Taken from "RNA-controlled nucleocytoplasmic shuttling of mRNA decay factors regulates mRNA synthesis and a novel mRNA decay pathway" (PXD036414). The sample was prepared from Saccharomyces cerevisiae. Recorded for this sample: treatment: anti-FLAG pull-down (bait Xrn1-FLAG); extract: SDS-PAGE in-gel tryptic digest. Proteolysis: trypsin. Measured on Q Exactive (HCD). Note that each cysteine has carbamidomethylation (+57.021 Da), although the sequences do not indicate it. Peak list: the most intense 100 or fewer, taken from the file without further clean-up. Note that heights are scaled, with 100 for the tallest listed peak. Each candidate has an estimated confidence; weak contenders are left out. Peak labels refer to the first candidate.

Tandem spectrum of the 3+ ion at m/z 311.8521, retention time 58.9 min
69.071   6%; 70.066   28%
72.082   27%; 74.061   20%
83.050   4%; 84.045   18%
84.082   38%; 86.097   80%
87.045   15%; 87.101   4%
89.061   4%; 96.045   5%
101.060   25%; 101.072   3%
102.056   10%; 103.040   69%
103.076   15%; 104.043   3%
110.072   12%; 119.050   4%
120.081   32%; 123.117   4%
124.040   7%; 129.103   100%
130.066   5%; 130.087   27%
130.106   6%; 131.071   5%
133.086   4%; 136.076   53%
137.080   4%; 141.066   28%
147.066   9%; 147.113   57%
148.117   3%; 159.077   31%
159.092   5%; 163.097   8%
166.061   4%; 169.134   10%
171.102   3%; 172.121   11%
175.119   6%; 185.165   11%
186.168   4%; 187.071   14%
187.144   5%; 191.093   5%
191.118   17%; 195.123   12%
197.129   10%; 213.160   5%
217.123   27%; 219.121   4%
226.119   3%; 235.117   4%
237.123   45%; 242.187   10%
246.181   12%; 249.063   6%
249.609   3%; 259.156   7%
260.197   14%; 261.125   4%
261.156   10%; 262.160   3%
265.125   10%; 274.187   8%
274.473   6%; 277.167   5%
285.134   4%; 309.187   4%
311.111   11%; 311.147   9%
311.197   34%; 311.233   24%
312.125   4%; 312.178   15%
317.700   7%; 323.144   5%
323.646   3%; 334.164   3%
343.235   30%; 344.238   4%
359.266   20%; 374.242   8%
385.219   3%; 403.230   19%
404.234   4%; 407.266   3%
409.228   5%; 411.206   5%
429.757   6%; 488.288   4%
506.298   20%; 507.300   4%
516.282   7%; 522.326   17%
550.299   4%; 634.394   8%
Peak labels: y1+ +K = 147.113, y1++ = 74.061, y2+ +V = 246.181, y3+ +P = 343.235, y3++ = 172.121, y4+ +Y = 506.298, y5+ +K = 634.394, y5++ = 317.700, y6++ +I = 374.242, b2+ +GE = 187.071, y1-H2O+ = 129.103, y1-NH3+ = 130.087, y4-H2O+ = 488.288, y5-NH3++ = 309.187, y7-H2O++ = 429.757, b7-H2O++ = 385.219, a2+ = 159.077, imm P = 70.066, imm V = 72.082, imm E-H2O = 84.045, imm K-NH3 = 84.082, imm L/I = 86.097, imm E = 102.056, imm Y = 136.076, imm L/I isotope = 87.101, y1-H2O+ isotope = 130.106, imm Y isotope = 137.080, y1+ isotope = 148.117, y3+ isotope = 344.238, y4+ isotope = 507.300
Peptide candidates:
1. GEIKYPVK (99%)
Chemical formula: C44H72N10O12
Precursor error: +1.4 ppm
Backbone bonds with an ion: 6 of 7
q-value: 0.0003
From protein: T-complex protein 1 subunit alpha (TCP1, P12612)
Residues: 194-201
Species: Saccharomyces cerevisiae
Order taken from the database: G1-E2